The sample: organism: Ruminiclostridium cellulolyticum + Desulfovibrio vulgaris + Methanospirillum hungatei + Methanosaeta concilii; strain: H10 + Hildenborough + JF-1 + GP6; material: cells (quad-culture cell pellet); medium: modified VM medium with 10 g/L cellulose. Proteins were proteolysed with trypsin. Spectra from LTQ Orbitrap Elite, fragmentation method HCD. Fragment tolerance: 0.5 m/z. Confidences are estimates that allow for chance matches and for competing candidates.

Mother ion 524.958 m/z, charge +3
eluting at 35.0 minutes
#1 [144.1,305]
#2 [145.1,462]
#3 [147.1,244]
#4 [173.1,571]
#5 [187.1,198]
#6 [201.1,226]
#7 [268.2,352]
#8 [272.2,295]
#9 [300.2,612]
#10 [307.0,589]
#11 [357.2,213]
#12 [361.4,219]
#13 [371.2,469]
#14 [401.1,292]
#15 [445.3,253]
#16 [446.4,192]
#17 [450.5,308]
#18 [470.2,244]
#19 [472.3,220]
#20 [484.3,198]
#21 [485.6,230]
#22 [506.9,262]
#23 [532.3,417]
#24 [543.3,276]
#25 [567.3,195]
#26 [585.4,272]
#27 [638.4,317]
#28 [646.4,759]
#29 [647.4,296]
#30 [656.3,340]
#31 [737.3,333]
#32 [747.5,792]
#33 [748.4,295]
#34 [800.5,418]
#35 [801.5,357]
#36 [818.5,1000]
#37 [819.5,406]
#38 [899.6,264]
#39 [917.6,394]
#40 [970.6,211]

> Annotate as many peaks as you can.
mz,ion
818.5,y8
747.5,y7
646.4,y6
173.1,b2
145.1,a2
532.3,y5
819.5,y8 isotope
917.6,y9
268.2,b3-H2O
656.3,b7
638.4,b7-H2O
647.4,y6 isotope
748.4,y7 isotope
585.4,b6
899.6,y9-H2O or a10
445.3,y4
147.1,y1
472.3,b5
357.2,b4
970.6,y10-H2O
567.3,b6-H2O

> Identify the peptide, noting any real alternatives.
ATIADIAVATNSGQIK
Confidence: firm, 99%